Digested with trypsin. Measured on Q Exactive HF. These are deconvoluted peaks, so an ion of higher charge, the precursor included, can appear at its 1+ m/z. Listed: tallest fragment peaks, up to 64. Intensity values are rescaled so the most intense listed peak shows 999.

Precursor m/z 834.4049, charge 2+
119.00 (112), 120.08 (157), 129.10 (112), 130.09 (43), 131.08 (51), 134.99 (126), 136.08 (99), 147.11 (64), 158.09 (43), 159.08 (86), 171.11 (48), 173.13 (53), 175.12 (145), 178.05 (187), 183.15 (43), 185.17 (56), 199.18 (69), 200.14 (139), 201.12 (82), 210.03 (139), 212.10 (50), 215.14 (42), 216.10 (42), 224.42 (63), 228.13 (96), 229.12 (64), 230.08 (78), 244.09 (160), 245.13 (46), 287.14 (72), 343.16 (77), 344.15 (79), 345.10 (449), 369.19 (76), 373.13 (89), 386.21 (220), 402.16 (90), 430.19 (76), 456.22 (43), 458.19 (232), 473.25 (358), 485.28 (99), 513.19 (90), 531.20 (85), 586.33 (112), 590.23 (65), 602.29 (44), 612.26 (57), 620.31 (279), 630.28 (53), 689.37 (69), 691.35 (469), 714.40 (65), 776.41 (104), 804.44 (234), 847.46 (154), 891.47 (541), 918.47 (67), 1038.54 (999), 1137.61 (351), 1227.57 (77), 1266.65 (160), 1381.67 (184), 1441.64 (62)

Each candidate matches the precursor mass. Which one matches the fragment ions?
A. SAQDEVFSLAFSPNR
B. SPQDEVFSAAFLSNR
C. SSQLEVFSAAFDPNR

A, which is SAQDEVFSLAFSPNR.

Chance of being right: 99%
Explained peaks: 120.08 -> F immonium, 131.08 -> a2, 158.09 -> y1-NH3, 159.08 -> b2, 173.13 -> int. SL-CO, 175.12 -> y1, 201.12 -> int. SL, 212.10 -> int. PN, 216.10 -> int. QD-CO, 229.12 -> int. EV, 244.09 -> int. QD, 287.14 -> b3, 344.15 -> int. DEV, 369.19 -> y3-NH3, 373.13 -> int. QDE, 386.21 -> y3, 402.16 -> b4, 456.22 -> y4-NH3, 473.25 -> y4, 513.19 -> b5-H2O, 531.20 -> b5, 612.26 -> b6-H2O, 620.31 -> y5, 630.28 -> b6, 691.35 -> y6, 804.44 -> y7, 891.47 -> y8, 1038.54 -> y9, 1137.61 -> y10, 1266.65 -> y11, 1381.67 -> y12